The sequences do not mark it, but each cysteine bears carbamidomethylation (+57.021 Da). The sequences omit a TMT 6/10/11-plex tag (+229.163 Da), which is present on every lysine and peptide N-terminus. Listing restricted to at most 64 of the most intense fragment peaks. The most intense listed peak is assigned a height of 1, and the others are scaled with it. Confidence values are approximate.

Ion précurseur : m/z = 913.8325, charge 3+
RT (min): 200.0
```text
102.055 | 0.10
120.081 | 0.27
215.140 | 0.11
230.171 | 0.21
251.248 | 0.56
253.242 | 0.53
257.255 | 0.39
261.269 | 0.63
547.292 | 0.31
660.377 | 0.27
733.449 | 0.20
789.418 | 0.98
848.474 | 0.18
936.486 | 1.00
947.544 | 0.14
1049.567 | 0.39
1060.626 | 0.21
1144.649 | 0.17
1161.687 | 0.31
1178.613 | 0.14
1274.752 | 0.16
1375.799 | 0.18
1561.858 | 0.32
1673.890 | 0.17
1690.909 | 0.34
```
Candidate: TSEIEFIEGETLTLVDNSKR (0.99)
Species: Mytilus galloprovincialis
Fragment matches:
* 936.49 = b6
* 789.42 = b5
* 1049.57 = b7
* 1690.91 = y13
* 1561.86 = y12
* 547.29 = b3
* 1161.69 = y8
* 120.08 = Imm-F
* 660.38 = b4
* 230.17 = tag ion
* 1060.63 = y7
* 733.45 = y4
* 848.47 = y5
* 1375.80 = y10
* 1673.89 = y13-NH3
* 1144.65 = y8-NH3
* 1274.75 = y9
* 947.54 = y6
* 1178.61 = b8
* 215.14 = int(TL)
* 102.06 = Imm-E

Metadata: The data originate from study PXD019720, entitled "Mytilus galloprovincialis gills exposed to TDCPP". This sample is of Mytilus galloprovincialis origin. Mediterranean mussels were exposed for 7 and 28 days to seawater (control), an acetone solvent control, or 10 µg/L of the flame retardant TDCPP, and their gill proteomes were compared. Gill protein pools from the six treatments were labelled with TMT 6-plex, with one pool per treatment in each of three multiplexed experiments. Each experiment was split into eight high-pH reversed-phase fractions. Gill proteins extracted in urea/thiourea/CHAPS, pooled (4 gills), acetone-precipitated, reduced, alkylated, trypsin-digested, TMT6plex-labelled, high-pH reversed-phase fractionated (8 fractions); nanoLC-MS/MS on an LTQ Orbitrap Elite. Sample conditions: run type: fraction series; material: gills; mixed conditions: control, solvent control (acetone) and TDCPP 10 µg/L at 7 and 28 days; extract: high pH reversed-phase peptide fraction; fraction: fraction 4. Digestion: trypsin. Measurements were performed with LTQ Orbitrap Elite as the instrument.